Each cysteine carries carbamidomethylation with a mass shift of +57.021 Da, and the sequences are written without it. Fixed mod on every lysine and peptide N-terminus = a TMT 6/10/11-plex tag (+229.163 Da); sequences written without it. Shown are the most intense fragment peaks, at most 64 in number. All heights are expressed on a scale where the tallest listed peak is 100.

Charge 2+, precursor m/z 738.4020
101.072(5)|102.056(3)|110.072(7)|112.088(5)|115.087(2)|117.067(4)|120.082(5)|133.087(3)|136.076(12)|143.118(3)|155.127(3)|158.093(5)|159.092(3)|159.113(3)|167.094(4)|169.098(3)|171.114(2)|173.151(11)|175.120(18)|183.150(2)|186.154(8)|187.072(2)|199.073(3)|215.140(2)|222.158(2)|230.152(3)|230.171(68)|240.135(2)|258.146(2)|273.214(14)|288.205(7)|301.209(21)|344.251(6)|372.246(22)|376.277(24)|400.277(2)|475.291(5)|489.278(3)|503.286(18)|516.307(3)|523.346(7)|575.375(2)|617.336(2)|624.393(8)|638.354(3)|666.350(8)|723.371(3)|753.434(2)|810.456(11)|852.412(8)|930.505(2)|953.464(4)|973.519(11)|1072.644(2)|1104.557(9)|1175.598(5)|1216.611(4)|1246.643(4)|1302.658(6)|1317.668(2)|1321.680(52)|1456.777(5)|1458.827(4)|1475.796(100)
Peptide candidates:
- AAMYGQ[Deamidated]TFK (99%)
Molecular formula: C62[13C]8H108N12[15N]2O18S
Calculated monoisotopic mass: 1474.7896 Da
Precursor error: -0.1 ppm
Matched intensity: 64%
Bond coverage: 8 of 8
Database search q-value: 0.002
Stretches of unproven order: none
Peak assignments: precursor = 1475.796, tag ion = 230.171, y1 = 376.277, b2 = 372.246, b1 = 301.209, b3 = 503.286, a1 = 273.214, Imm-Y = 136.076, y6 = 973.519, y5 = 810.456, y7 = 1104.557, b6 = 852.412, y3 = 624.393, b4 = 666.350, y2 = 523.346, a2 = 344.251, y8 = 1175.598, a3 = 475.291, Imm-F = 120.082, b7 = 953.464, b5 = 723.371, a4 = 638.354, y4 = 753.434

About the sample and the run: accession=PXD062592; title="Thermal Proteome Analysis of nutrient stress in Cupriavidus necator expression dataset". The analysed material came from Cupriavidus necator H16. Sample conditions: strain: H16; material: cells. Digestion enzyme: trypsin. Which instrument? Q Exactive. Charge deconvolution was applied to those fragments whose charge was readable.